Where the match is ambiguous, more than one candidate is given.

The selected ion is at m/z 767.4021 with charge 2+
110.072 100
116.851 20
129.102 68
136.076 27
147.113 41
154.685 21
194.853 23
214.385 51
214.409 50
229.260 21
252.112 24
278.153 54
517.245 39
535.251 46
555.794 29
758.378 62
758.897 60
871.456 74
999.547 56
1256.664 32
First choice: ERLTEELKEQMK (90%)
Modifications: none
Theoretical neutral mass: 1532.7868 Da
Precursor error: +1.8 ppm
Explained intensity: 63%
Bond coverage: 5 of 11
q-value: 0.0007
Source protein: Structural maintenance of chromosomes protein 1A (SMC1A, Q14683)
Protein positions: 679-690
Observed mass: 1532.790 Da
Residues the ladder does not order: E1-E6, E9-Q10
Fragment assignments: {"y1": 147.113, "y2": 278.153, "y4": 535.251, "b6": 758.378, "b7": 871.456, "b8": 999.547, "b10": 1256.664, "y1-H2O": 129.102, "y4-H2O": 517.245, "b9-H2O^2+": 555.794, "precursor-NH3^2+": 758.897}

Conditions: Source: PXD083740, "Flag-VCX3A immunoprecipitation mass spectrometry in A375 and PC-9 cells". The material is from Homo sapiens. The study identifies proteins associated with VCX3A in the nuclei of A375 melanoma and PC-9 lung adenocarcinoma cells. Cells carrying a doxycycline-inducible 3xFlag-VCX3A construct were grown with or without doxycycline, and the uninduced samples served as matched anti-Flag immunoprecipitation controls. The sample: material: nuclear extract; genotype: doxycycline-inducible 3xFlag-VCX3A; extract: anti-Flag immunoprecipitate. Proteins were cut into peptides with trypsin. Instrument and fragmentation method: Q Exactive HF, HCD.